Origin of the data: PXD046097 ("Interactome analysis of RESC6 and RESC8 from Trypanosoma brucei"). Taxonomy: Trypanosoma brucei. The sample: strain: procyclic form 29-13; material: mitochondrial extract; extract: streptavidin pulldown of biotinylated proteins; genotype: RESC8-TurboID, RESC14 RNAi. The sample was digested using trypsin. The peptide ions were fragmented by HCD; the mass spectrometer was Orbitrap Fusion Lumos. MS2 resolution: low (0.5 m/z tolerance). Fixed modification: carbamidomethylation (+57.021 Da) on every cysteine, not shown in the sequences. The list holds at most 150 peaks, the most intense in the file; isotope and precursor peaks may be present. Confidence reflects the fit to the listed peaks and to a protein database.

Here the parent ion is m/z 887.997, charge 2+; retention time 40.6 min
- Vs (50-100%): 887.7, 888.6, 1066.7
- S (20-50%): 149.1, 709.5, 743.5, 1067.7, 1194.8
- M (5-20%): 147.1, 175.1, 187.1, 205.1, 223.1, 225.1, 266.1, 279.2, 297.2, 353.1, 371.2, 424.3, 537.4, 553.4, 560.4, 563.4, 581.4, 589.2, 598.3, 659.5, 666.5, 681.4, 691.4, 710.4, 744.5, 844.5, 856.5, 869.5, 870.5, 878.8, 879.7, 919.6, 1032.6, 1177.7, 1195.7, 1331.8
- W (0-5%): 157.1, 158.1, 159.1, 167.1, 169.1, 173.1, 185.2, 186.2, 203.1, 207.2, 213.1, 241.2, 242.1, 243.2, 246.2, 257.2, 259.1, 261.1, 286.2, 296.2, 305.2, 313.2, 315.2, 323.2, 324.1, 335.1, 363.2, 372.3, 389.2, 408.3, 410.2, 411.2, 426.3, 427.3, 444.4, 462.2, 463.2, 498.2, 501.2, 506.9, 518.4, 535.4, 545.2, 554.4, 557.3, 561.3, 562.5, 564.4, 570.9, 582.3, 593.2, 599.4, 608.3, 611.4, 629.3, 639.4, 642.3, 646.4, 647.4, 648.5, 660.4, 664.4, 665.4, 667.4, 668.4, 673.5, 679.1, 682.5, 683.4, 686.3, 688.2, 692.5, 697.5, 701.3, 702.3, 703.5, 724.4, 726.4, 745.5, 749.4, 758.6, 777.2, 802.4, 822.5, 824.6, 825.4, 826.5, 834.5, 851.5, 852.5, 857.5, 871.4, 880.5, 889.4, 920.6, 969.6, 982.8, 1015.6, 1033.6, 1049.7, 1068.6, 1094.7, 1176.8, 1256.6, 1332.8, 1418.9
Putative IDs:
* TALASHQPILPPSVSTR - 0.99
Modifications: none | Monoisotopic mass: 1773.9737 Da | Intensity explained: 38% | Bond coverage: 11 of 16 | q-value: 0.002 | Protein's organism: Trypanosoma brucei | Specificity: one end was not made by the enzyme | Order not shown by the fragments: T1-A2, P12-V14, S15-R17
Peak labels: 158.1: y1-17; 173.1: b2; 286.2: b3; 363.2: y3; 426.3: b5-18; 553.4: a6; 563.4: b6-18; 564.4: b6-18 13C; 581.4: b6; 582.3: b6 13C; 598.3: y11^2+; 646.4: y6; 691.4: b7-18; 709.5: b7; 710.4: b7 13C; 726.4: y7-17; 743.5: y7; 744.5: y7 13C; 856.5: y8; 857.5: y8 13C; 919.6: b9; 920.6: b9 13C; 969.6: y9; 1015.6: b10-17; 1032.6: b10; 1033.6: b10 13C; 1049.7: y10-17; 1066.7: y10; 1067.7: y10 13C; 1177.7: y11-17; 1194.8: y11; 1195.7: y11 13C; 1331.8: y12; 1332.8: y12 13C; 1418.9: y13